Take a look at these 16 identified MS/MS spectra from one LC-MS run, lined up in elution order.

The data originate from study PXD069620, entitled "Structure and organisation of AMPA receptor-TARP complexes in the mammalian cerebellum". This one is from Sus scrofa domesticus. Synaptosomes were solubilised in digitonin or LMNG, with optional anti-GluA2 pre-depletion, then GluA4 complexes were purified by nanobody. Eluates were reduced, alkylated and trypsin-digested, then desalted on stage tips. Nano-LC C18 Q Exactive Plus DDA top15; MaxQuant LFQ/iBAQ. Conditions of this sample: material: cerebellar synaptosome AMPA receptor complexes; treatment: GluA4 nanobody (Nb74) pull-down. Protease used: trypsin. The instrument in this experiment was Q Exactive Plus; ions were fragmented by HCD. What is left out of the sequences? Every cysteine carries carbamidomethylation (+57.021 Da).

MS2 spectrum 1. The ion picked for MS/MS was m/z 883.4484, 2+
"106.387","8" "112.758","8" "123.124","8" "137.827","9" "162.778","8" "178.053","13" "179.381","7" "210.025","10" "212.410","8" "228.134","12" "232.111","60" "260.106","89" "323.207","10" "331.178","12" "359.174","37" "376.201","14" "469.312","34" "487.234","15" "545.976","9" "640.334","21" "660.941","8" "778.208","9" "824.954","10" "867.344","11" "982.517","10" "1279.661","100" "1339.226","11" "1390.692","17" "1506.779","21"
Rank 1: CVVQPEAGDLNNPPKK (0.90)
Mods: only the fixed ones; Formula: C75H124N22O25S; Error: -0.4 ppm; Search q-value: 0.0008
Annotation: int VQ (228.134); a2 (232.111); b2 (260.106); int PPK (323.207); a3 (331.178); b3 (359.174); y4 (469.312); b4 (487.234); y12++ (640.334); y12 (1279.661); y13-NH3 (1390.692); y14 (1506.779)

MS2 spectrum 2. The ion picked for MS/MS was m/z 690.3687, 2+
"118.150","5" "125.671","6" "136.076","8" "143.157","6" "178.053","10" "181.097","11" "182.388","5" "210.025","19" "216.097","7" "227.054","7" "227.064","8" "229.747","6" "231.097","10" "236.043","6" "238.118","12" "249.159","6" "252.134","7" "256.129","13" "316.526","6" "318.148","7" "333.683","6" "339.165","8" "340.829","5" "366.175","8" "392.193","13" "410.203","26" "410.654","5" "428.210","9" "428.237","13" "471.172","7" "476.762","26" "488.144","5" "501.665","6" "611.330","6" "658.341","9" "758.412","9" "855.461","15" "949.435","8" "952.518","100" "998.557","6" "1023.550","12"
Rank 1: TGPTAPPPAALGSSR (0.90)
Mods: none; Formula: C59H98N18O20; Error: +1.7 ppm; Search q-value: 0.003
Annotation: b3-H2O (238.118); b3 (256.129); b4-H2O (339.165); b5-H2O (410.203); b5 (428.210); y9++ (428.237); y10++ (476.762); y13++ (611.330); y8 (758.412); y9 (855.461); y10 (952.518); y11 (1023.550)

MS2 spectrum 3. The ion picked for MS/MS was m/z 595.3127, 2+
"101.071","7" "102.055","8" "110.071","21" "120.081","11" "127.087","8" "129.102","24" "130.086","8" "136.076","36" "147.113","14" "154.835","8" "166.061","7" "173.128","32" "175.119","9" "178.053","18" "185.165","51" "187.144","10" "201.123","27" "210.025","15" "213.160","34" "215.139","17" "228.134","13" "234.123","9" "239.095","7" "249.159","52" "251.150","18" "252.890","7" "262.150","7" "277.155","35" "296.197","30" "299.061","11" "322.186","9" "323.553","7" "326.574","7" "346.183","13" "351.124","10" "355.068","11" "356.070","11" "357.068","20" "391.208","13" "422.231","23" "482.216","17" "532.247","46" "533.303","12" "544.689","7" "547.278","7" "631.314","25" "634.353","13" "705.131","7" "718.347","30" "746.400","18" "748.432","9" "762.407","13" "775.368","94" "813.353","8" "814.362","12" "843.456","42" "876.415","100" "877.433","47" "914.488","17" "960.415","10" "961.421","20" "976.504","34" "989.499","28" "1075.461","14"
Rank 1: LSITGSVGENGR (0.99)
Mods: none; Formula: C48H84N16O19; Error: +0.8 ppm; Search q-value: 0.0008
Annotation: imm. E (102.055); a2 (173.128); y1 (175.119); b2 (201.123); b3-H2O (296.197); y3 (346.183); y5 (532.247); y6 (631.314); y7 (718.347); y8 (775.368); y9 (876.415); y10 (989.499)

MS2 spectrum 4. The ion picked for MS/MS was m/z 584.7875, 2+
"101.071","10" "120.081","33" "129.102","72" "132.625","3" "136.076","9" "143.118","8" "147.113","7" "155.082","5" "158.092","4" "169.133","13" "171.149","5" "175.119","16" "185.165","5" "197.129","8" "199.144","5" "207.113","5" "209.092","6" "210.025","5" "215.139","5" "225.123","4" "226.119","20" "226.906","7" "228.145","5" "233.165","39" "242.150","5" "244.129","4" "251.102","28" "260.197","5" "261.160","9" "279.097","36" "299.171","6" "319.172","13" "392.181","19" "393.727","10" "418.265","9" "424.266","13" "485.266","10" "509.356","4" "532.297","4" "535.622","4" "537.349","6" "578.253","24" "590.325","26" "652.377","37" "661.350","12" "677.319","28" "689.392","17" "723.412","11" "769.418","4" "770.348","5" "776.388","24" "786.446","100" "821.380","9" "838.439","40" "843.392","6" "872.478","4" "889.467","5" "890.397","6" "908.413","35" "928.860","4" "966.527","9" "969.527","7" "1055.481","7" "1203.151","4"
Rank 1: IFSCGADGTLK (0.99)
Mods: only the fixed ones; Formula: C50H81N13O17S; Error: +0.9 ppm; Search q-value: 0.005
Annotation: imm. F (120.081); y1-H2O (129.102); y1 (147.113); a2 (233.165); y2 (260.197); b2 (261.160); y4 (418.265); y7 (661.350); y8 (821.380); y9-H2O (890.397); y9 (908.413); y10 (1055.481)

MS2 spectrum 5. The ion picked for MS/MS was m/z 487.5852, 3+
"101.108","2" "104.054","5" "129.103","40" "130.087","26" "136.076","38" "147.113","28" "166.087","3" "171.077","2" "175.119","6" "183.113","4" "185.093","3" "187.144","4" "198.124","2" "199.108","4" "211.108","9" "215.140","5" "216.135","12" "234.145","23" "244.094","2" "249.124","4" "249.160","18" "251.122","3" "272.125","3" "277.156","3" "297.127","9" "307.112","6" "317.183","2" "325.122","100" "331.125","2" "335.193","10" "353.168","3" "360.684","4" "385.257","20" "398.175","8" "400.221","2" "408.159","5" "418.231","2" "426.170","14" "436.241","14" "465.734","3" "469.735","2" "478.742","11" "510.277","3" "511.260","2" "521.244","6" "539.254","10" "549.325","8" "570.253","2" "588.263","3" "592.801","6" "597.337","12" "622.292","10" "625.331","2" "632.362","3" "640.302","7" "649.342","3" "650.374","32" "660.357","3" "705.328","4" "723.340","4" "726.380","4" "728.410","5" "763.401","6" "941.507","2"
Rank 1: YLGDASKEPDPLR (0.99)
Mods: none; Formula: C64H101N17O22; Error: +2.1 ppm; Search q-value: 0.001
Annotation: imm. K (101.108); imm. Y (136.076); y1 (175.119); a2 (249.160); b2 (277.156); y3 (385.257); y11++ (592.801); y5 (597.337); y12++ (649.342); y6 (726.380); y8 (941.507)

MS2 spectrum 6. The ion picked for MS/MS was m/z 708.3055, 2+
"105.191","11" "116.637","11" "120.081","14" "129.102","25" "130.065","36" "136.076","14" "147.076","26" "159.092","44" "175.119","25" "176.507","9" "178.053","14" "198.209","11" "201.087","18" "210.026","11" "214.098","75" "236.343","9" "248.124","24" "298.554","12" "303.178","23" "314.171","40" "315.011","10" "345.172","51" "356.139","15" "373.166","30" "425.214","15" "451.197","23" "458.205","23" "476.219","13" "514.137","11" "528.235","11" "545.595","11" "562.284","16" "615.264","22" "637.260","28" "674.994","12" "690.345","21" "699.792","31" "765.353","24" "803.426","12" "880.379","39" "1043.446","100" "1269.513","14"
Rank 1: WWYDKGECGSK (0.99)
Mods: only the fixed ones; Formula: C64H86N16O19S; Error: -0.8 ppm; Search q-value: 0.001
Annotation: y1-H2O (129.102); imm. Y (136.076); imm. W (159.092); a2 (345.172); b2 (373.166); y4 (451.197); y10++ (615.264); y6 (637.260); prec-NH3++ (699.792); y7 (765.353); y8 (880.379); y9 (1043.446); b10 (1269.513)

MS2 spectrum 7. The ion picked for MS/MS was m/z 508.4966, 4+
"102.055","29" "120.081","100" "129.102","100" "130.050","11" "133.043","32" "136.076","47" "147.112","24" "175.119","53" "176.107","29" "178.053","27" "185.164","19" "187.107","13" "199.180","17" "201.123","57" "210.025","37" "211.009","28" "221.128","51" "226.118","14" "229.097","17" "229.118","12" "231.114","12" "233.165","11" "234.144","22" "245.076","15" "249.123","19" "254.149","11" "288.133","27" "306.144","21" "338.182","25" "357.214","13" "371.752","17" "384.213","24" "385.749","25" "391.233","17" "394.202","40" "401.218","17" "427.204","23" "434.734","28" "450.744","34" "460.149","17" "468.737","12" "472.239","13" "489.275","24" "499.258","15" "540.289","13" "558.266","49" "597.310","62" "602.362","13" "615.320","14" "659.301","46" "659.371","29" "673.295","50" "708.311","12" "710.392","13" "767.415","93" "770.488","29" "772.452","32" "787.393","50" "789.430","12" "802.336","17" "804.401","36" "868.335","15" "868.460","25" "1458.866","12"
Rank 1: KKPGVFIPSCDEDGYYR (0.90)
Mods: only the fixed ones; Formula: C91H135N23O28S; Error: +0.3 ppm; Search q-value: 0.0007
Annotation: imm. E (102.055); imm. F (120.081); b2++ (129.102); imm. C(cam) (133.043); imm. Y (136.076); y1 (175.119); int PGV (254.149); y2 (338.182); b7++ (385.749); int PGVF (401.218); int PSCD (460.149); y4 (558.266); b11++ (615.320); y5 (673.295); b7 (770.488); y6 (802.336)

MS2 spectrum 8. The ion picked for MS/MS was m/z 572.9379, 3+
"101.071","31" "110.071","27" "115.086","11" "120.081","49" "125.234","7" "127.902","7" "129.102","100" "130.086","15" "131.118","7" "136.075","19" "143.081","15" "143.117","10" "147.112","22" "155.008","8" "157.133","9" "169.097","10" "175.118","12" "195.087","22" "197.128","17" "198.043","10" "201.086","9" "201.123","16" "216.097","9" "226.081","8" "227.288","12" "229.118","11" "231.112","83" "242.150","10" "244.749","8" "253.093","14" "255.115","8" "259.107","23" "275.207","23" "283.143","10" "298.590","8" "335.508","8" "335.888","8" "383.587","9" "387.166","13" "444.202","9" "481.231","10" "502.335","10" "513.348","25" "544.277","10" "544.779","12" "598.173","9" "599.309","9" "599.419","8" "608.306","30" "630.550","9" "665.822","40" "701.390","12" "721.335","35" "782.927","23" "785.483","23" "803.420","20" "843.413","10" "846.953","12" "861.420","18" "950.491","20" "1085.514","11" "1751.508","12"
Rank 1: (-17.03)-QFQDAGHFDADNIKK (0.99)
Mods: cyclisation to pyroglutamate on the N-terminus; Formula: C76H109N21O25; Error: +0.9 ppm; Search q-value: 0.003
Annotation: imm. Q (101.071); imm. H (110.071); imm. F (120.081); y1-H2O (129.102); y1-NH3 (130.086); y1 (147.112); a2 (231.112); b2 (259.107); y2 (275.207); b3 (387.166); y4 (502.335); y9++ (544.277); y9++ 13C (544.779); y11-H2O++ (599.309); y11++ (608.306); y12++ (665.822); y13-NH3++ (721.335); y7 (803.420); y8 (950.491)

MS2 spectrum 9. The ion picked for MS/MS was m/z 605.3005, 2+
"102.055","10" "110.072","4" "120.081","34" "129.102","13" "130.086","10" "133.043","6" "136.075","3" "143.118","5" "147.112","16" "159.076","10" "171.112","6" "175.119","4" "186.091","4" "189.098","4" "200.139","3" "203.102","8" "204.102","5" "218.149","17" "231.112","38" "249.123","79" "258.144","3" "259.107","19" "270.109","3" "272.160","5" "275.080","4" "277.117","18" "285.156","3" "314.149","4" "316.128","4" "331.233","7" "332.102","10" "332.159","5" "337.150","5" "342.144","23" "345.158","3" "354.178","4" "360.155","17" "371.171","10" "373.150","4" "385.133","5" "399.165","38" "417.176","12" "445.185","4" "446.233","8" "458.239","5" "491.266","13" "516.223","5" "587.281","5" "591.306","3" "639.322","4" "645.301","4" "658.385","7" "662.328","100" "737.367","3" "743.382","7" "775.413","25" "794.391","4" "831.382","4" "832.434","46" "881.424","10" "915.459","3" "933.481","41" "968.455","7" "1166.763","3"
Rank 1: EFTGLGNCLAK (0.99)
Mods: only the fixed ones; Formula: C52H84N14O17S; Error: +0.4 ppm; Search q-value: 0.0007
Annotation: a1 (102.055); imm. F (120.081); y1-H2O (129.102); y1-NH3 (130.086); imm. C(cam) (133.043); int GL-CO (143.118); y1 (147.112); int TG (159.076); int GL (171.112); y2-H2O (200.139); y2 (218.149); a2 (249.123); b2-H2O (259.107); int TGL (272.160); int NC (275.080); b2 (277.117); int LGN (285.156); y3 (331.233); int GNC (332.102); int CLA (345.158); b3-H2O (360.155); b4-H2O (417.176); int LGNC (445.185); y9-H2O++ (458.239); y4 (491.266); b6-H2O (587.281); y6-NH3 (645.301); y6 (662.328); y7 (775.413); y8 (832.434); y9 (933.481)

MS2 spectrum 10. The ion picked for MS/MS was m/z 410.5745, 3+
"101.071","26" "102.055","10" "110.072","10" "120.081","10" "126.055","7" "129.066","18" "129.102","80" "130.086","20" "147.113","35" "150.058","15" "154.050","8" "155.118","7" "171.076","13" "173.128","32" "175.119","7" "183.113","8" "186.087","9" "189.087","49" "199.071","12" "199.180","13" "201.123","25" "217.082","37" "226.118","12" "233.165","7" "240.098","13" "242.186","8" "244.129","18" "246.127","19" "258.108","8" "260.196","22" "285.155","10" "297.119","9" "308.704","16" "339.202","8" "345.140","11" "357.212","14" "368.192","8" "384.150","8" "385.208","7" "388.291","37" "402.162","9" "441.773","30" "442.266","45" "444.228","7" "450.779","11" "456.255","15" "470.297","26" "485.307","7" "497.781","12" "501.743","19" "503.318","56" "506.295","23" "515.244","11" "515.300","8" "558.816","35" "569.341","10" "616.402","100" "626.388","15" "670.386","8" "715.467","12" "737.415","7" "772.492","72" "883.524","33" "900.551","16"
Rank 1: LSEQGVLDKLK (0.99)
Mods: none; Formula: C54H96N14O18; Error: -0.8 ppm; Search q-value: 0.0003
Annotation: imm. Q (101.071); imm. E (102.055); y1-H2O (129.102); y1-NH3 (130.086); y1 (147.113); a2 (173.128); b2-H2O (183.113); int QG (186.087); int SE-CO (189.087); int SE-H2O (199.071); b2 (201.123); int SE (217.082); int EQ-H2O (240.098); y2-H2O (242.186); int DK (244.129); int EQ (258.108); y2 (260.196); int QGV (285.155); y5++ (308.704); int SEQ (345.140); int LDK (357.212); int GVLD (385.208); y3 (388.291); int SEQG (402.162); y8-H2O++ (441.773); y8-NH3++ (442.266); y8++ (450.779); int LDKL (470.297); y4-H2O (485.307); y4 (503.318); y9-H2O++ (506.295); b5 (515.244); y9++ (515.300); y10++ (558.816); y5 (616.402); y6 (715.467); y7 (772.492); y8-NH3 (883.524); y8 (900.551)

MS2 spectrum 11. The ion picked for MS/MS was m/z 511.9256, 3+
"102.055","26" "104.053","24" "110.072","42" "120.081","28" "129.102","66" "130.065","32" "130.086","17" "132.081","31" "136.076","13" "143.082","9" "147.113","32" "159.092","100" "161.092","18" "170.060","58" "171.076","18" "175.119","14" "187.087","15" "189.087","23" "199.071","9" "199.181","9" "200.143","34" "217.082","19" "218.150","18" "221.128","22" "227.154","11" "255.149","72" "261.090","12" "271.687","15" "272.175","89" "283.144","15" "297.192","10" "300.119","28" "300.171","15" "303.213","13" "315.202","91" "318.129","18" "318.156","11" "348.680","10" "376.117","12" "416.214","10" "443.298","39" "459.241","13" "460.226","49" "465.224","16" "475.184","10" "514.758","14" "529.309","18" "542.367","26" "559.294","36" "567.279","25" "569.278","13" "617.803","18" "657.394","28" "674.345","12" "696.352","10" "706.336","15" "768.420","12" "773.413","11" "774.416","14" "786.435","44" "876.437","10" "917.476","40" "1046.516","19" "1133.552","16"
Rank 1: WLTSEMEDVKPAK (0.99)
Mods: none; Formula: C68H108N16O22S; Error: +0.3 ppm; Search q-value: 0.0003
Annotation: imm. E (102.055); imm. M (104.053); y1-H2O (129.102); y1-NH3 (130.086); y1 (147.113); imm. W (159.092); int TS-CO (161.092); int TS-H2O (171.076); int TS (189.087); int SE-H2O (199.071); int SE (217.082); y2 (218.150); int EM (261.090); y5++ (271.687); a2 (272.175); y3-H2O (297.192); int TSE-H2O (300.119); b2 (300.171); y3 (315.202); int TSE (318.129); int MED (376.117); y4 (443.298); y8++ (459.241); int MEDV (475.184); y9-H2O++ (514.758); y5 (542.367); y10++ (567.279); y11++ (617.803); y6 (657.394); y12++ (674.345); y7-H2O (768.420); y7 (786.435); y8 (917.476); y9 (1046.516); y10 (1133.552)

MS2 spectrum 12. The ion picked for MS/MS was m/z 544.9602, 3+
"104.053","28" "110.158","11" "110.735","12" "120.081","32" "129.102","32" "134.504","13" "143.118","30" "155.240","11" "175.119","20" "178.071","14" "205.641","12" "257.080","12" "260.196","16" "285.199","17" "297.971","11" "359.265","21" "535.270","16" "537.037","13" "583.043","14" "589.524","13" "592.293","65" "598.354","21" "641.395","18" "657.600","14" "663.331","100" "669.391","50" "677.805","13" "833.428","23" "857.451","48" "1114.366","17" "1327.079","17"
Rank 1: KADIGIAMGIAGSDVSK (0.90)
Mods: none; Formula: C69H121N19O24S; Error: +2.1 ppm; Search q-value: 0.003
Annotation: imm. M (104.053); y1-H2O (129.102); y5 (535.270); y6 (592.293); b6 (598.354); a7 (641.395); y7 (663.331); b7 (669.391); y9 (833.428); b9 (857.451)

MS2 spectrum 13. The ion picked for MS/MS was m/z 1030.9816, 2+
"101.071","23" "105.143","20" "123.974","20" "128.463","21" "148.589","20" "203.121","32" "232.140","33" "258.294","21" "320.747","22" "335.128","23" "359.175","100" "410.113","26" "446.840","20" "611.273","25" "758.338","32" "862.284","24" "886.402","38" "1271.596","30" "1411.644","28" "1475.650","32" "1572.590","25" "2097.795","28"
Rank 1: MVQVQGM(+15.99)TGNIQFDTYGR (0.90)
Mods: oxidation on M7; Formula: C87H137N25O29S2; Error: +1.5 ppm; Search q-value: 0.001
Annotation: imm. Q (101.071); a2 (203.121); y2 (232.140); b3 (359.175); y5 (611.273); y6 (758.338); y7 (886.402); y11 (1271.596); y13-CH4SO (1411.644); y13 (1475.650)

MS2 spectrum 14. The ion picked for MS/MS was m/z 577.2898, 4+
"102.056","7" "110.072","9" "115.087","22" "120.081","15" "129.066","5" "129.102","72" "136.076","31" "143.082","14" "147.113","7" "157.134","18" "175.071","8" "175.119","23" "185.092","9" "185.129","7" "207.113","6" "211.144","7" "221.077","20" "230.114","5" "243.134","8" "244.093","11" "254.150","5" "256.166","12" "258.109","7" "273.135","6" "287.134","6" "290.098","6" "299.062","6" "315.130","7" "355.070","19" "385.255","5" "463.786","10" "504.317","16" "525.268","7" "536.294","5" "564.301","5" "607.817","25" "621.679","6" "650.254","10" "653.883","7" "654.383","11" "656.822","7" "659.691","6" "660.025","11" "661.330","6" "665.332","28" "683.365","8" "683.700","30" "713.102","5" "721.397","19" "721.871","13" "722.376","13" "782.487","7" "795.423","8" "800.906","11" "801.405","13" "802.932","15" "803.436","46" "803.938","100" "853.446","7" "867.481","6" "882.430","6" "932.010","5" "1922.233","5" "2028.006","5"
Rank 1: QTEIAYGTLDSGSTKEFFRR (0.90)
Mods: none; Formula: C101H156N28O34; Error: -1.6 ppm; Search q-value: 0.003
Annotation: imm. E (102.056); imm. F (120.081); imm. Y (136.076); y1 (175.119); b2 (230.114); b5-H2O (525.268); y9++ (564.301); y10++ (607.817); y11-NH3++ (656.822); y11++ (665.332); y12++ (721.871); y12++ 13C (722.376); y14++ (800.906); y14++ 13C (801.405); y15++ (882.430)

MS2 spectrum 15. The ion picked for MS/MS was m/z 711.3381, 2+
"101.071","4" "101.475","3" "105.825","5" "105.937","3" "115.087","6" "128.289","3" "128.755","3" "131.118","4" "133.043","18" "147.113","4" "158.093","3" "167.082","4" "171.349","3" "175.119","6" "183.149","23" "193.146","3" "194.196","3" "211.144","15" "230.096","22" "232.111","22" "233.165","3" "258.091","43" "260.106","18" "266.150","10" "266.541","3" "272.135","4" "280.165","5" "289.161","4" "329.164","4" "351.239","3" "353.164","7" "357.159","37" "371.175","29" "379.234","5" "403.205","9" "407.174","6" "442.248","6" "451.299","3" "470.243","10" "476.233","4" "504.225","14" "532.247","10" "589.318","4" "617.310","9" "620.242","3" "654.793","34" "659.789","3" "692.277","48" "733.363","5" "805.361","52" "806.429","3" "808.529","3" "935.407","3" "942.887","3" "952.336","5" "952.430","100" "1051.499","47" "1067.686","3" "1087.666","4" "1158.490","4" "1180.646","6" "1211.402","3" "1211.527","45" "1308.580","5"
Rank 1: LPCVFICENNR (0.99)
Mods: only the fixed ones; Formula: C60H96N18O18S2; Error: +1.8 ppm; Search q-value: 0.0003
Annotation: imm. C(cam) (133.043); y1-NH3 (158.093); y1 (175.119); a2 (183.149); b2 (211.144); int PC-CO (230.096); int CV-CO (232.111); int PC (258.091); int CV (260.106); y2-NH3 (272.135); y2 (289.161); b3-H2O (353.164); int PCV (357.159); b3 (371.175); y3 (403.205); int CVF (407.174); a4 (442.248); b4 (470.243); int PCVF (504.225); y4 (532.247); a5 (589.318); b5 (617.310); y10++ (654.793); y5 (692.277); y6 (805.361); y7-NH3 (935.407); y7 (952.430); y8 (1051.499); y9 (1211.527); y10 (1308.580)

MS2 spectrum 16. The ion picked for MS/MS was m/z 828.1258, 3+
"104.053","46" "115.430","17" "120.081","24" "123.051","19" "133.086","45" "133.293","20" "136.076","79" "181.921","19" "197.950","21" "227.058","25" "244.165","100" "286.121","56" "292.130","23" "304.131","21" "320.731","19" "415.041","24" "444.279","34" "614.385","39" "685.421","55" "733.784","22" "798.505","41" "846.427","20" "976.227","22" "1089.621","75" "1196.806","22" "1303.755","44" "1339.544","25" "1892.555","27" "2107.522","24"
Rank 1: ATMILTVGGTAYTIYQLAVASLPK (0.90)
Mods: none; Formula: C114H188N26O33S; Error: +0.1 ppm; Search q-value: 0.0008
Annotation: imm. M (104.053); imm. Y (136.076); y2 (244.165); b3-H2O (286.121); int YQ (292.130); b3 (304.131); y4 (444.279); y6 (614.385); y7 (685.421); y8 (798.505); y10 (1089.621); y12 (1303.755)